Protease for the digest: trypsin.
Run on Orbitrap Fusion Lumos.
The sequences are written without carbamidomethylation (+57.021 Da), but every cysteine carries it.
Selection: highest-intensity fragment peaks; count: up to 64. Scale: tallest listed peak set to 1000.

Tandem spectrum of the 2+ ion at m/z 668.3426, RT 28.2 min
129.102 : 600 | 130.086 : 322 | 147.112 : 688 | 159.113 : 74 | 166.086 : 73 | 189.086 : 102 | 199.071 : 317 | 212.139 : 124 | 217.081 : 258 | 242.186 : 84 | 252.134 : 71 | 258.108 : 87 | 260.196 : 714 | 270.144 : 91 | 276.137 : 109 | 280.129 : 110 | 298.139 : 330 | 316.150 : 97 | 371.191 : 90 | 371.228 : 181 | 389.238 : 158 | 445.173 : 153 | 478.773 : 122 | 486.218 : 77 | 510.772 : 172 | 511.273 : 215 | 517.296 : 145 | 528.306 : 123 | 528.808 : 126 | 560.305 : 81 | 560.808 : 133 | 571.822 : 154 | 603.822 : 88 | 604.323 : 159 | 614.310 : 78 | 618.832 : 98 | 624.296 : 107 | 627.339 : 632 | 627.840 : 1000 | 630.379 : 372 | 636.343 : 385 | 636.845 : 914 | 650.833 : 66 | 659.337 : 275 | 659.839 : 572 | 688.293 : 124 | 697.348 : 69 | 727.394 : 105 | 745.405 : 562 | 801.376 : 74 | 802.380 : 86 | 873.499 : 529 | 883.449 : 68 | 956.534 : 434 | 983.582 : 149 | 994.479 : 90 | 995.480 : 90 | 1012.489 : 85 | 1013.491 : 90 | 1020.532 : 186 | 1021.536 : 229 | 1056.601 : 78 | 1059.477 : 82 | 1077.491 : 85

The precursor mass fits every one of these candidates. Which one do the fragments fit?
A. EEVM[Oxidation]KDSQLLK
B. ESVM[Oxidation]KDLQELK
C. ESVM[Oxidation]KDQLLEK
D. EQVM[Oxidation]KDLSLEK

B fits best.

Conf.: almost certain, 99%
Annotated peaks:
mz,ion
129.102,y1-H2O
130.086,y1-NH3
147.112,y1
189.086,a2
199.071,b2-H2O
217.081,b2
242.186,y2-H2O
258.108,int QE
260.196,y2
276.137,int M[Oxidation]K
298.139,b3-H2O
316.150,b3
371.191,int LQE
371.228,y3-H2O
389.238,y3
445.173,b4-H2O
478.773,y8-CH4SO 2+
486.218,int DLQE
510.772,y8 2+
511.273,y8 2+ iso1
517.296,y4
528.306,y9-CH4SO 2+
528.808,y9-CH4SO 2+ iso1
560.305,y9 2+
571.822,y10-CH4SO 2+
603.822,y10 2+
630.379,y5
636.343,prec-CH4SO 2+
659.337,prec-H2O 2+
688.293,b6-H2O
727.394,y6-H2O
745.405,y6
801.376,b7-H2O
873.499,y7
883.449,b8-CH4SO
956.534,y8-CH4SO
1012.489,b9-CH4SO
1013.491,b9-CH4SO iso1
1020.532,y8
1021.536,y8 iso1